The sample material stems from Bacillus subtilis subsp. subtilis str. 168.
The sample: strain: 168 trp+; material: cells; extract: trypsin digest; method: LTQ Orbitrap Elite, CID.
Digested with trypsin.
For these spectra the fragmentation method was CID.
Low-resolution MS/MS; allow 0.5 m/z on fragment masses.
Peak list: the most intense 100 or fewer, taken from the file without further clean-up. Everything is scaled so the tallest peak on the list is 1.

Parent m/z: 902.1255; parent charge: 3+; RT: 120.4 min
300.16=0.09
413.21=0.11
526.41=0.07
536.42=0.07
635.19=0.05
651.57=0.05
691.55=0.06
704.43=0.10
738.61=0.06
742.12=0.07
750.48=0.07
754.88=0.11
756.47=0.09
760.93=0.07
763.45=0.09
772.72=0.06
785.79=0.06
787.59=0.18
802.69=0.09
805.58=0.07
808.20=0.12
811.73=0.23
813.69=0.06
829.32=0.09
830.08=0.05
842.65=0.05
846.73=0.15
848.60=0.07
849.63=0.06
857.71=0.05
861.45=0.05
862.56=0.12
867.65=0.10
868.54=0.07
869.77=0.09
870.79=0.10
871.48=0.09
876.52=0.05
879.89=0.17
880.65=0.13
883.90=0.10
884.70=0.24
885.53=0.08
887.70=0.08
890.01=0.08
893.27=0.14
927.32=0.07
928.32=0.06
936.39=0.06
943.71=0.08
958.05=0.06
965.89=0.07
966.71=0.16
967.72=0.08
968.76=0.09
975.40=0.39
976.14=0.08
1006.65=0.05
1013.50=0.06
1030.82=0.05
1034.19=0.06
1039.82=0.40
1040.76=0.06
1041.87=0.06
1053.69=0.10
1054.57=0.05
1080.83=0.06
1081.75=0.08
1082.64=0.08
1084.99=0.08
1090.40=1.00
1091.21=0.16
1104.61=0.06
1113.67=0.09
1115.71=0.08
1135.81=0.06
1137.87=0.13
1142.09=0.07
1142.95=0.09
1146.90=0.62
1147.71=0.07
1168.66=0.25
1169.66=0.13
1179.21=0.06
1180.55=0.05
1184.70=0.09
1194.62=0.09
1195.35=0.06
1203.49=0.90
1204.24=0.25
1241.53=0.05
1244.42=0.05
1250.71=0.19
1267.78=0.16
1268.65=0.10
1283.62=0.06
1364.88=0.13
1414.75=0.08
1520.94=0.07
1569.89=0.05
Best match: [+57.0215]-LELLTEEQFNEMVKPEDMVKPK (prob. 80%); anything else (prob. 20%)
Precursor neutral mass: 2703.355 Da
Fragment assignments: 1090.40 [y18²⁺] | 1203.49 [y20²⁺] | 1146.90 [y19²⁺] | 1039.82 [y17²⁺] | 975.40 [y16²⁺] | 1267.78 [y21²⁺] | 846.73 [y14²⁺ or y7] | 413.21 [b3] | 829.32 [y7-NH3] | 300.16 [b2] | 756.47 [b6] | 802.69 [y20³⁺] | 526.41 [b4] | 1013.50 [b8] | 651.57 [y11²⁺]